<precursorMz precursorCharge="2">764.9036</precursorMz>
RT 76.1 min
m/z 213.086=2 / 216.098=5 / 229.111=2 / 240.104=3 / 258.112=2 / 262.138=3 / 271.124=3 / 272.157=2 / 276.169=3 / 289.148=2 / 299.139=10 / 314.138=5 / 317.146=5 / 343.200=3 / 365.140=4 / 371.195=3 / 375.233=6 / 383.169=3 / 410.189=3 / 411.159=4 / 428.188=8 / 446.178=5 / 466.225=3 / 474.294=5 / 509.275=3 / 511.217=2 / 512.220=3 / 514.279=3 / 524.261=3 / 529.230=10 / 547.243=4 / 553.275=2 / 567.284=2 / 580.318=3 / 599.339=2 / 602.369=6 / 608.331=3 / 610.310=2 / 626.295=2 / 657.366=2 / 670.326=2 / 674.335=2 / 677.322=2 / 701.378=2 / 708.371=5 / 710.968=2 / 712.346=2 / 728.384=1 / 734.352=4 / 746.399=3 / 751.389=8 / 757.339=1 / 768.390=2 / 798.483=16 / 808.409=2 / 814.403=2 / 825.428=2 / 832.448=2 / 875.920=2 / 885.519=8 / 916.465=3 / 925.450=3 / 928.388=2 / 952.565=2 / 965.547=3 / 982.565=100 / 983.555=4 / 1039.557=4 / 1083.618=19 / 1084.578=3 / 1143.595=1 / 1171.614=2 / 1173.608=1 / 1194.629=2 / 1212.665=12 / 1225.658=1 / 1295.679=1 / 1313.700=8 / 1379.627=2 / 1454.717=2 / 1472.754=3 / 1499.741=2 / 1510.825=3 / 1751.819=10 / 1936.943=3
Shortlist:
  TNTETPSPVQVVTR, probability 0.99
Modifications: none | Chemical formula: C64H109N19O24 | Bonds covered: 10 of 13
Fragment ions: [(982.565, "y9"), (1083.618, "y10"), (798.483, "y7"), (1212.665, "y11"), (299.139, "b3-18"), (529.230, "b5-18"), (1313.700, "y12"), (885.519, "y8"), (375.233, "y3"), (602.369, "y5"), (216.098, "b2"), (317.146, "b3"), (474.294, "y4"), (547.243, "b5"), (276.169, "y2"), (965.547, "y9-17"), (509.275, "PSPVQ internal"), (657.366, "y12^2+"), (1194.629, "y11-18"), (289.148, "a3"), (1295.679, "y12-18")]

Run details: Protease used: trypsin. Measurements were performed with TripleTOF 5600 as the instrument.